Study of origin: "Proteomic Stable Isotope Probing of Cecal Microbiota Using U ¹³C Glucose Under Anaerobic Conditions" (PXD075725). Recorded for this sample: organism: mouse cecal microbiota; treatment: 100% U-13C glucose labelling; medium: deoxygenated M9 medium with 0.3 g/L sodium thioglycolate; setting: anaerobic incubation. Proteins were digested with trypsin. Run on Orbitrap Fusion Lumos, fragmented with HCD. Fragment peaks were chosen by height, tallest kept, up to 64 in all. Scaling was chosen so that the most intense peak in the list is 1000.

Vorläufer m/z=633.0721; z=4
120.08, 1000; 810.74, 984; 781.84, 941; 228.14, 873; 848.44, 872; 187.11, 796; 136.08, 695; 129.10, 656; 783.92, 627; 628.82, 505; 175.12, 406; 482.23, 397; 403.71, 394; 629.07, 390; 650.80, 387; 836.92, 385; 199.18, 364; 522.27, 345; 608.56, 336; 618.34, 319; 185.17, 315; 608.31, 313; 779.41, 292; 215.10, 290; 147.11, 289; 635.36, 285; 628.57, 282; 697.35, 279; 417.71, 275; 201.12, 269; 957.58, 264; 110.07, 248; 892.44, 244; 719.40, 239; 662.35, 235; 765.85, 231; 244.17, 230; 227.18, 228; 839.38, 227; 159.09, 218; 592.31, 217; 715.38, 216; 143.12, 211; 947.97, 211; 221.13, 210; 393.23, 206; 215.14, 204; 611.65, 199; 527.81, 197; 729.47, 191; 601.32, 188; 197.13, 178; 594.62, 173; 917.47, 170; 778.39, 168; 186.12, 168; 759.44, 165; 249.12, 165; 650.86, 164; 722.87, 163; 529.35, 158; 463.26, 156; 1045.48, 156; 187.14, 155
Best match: VPRPSC(+57.02)HEEQIREYLLEFAR
Match probability: 0.99
Other candidates: nothing close
Calculated mass: 2528.2594 Da
Mass error: -0.1 ppm
Matched intensity: 48%
Cleavages seen: 11 of 19
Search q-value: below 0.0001
Residues the ladder does not order: R3-C6, Q10-Y14, F18-A19
Annotation: 110.07 Imm-H, 120.08 Imm-F, 136.08 Imm-Y, 175.12 y1, 197.13 b2, 199.18 internal-LL-CO, 227.18 internal-LL, 393.23 y3, 417.71 b7++, 482.23 b8++, 522.27 y4, 594.62 b14+++, 608.31 y19++++, 608.56 y19++++ M+1, 611.65 y14+++, 628.57 precursor-H2O++++, 628.82 precursor-NH3++++, 629.07 precursor-NH3++++ M+1, 635.36 y5, 697.35 b6, 719.40 y11++, 778.39 y18+++, 783.92 y12++, 810.74 y19+++, 848.44 y13++, 947.97 b15++